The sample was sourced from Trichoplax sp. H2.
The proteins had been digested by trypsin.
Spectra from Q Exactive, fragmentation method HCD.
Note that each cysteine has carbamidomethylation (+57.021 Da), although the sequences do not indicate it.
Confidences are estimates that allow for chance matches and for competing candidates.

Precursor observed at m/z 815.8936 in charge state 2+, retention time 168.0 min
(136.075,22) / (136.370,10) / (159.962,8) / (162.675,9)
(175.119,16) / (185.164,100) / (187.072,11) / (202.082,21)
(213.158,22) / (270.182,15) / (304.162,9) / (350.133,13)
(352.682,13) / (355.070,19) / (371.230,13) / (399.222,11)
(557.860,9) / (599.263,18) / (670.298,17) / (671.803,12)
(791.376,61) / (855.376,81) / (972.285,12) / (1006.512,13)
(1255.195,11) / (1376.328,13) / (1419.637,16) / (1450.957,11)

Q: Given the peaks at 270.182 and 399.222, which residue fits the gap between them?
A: Difference 129.040, in line with glutamate (E) (residue mass 129.043).

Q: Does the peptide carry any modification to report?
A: Yes, it carries oxidation on M14.

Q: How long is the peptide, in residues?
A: 15 residues.

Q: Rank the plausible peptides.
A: VIGEYTIGQAYGGM(+15.99)R
Probability: 90%

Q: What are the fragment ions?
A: 136.075 is imm Y, 175.119 is y1, 185.164 is a2, 187.072 is int. GE, 213.158 is b2, 270.182 is b3, 350.133 is int. GEY, 371.230 is a4, 399.222 is b4, 599.263 is y5, 670.298 is y6, 791.376 is y8-CH4SO, 855.376 is y8